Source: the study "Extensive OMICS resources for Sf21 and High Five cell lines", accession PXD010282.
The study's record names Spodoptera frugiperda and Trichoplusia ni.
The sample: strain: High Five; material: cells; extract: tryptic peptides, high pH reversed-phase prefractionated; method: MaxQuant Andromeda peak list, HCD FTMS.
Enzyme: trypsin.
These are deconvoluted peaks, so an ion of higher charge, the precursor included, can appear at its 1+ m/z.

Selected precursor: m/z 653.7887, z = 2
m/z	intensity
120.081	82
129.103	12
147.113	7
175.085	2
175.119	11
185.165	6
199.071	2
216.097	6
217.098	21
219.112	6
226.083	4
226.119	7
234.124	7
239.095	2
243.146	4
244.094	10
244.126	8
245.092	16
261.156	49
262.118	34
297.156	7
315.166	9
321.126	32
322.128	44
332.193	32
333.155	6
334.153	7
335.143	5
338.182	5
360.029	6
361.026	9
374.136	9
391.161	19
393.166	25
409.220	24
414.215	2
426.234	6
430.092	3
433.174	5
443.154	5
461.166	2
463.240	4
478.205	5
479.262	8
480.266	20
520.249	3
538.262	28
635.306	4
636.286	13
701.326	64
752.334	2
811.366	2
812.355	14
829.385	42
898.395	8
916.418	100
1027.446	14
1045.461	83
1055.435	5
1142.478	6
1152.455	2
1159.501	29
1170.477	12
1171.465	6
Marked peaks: 120.081 is imm(F), 175.119 is y1, 216.097 is SQ internal, 226.083 is NE-18 internal, 234.124 is a2, 244.094 is NE internal, 245.092 is b2-17, 262.118 is b2, 338.182 is y2, 374.136 is b3-17, 391.161 is b3, 409.220 is y3, 461.166 is b4-17, 520.249 is y4-18, 538.262 is y4, 701.326 is y5, 812.355 is y6-17, 829.385 is y6, 916.418 is y7, 1027.446 is y8-18, 1045.461 is y8, 1142.478 is y9-17, 1159.501 is y9
Best candidate: FNESQYEAYR
Match confidence: confident
Chemical formula: C58H79N15O20; Theoretical neutral mass: 1305.5626 Da; Cleavages seen: 9 of 9; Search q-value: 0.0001; Organism: Trichoplusia ni; Order not fixed by the main ion series: none